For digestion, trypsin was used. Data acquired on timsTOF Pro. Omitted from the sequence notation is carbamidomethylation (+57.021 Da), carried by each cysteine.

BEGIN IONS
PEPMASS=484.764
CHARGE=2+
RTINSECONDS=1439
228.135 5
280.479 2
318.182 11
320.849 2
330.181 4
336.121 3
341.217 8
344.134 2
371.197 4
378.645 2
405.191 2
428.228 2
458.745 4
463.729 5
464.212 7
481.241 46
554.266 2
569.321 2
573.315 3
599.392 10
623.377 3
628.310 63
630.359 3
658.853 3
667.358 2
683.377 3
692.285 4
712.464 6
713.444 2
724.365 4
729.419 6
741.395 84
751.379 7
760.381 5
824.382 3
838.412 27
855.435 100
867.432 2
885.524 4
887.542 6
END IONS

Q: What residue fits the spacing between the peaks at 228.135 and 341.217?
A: Spacing 113.082 -> leucine or isoleucine (L/I), residue mass 113.084.

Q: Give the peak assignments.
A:
855.435,y7
741.395,y6
628.310,y5
481.241,y4
838.412,y7-NH3
318.182,y3
341.217,b3
464.212,y4-NH3
228.135,b2
724.365,y6-NH3
371.197,y6^2
428.228,y7^2

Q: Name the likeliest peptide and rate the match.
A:
1. INLFYGNK (high)

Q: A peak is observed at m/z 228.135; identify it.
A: m/z 228.135 = b2; the first 2 residues (IN), charge 1+.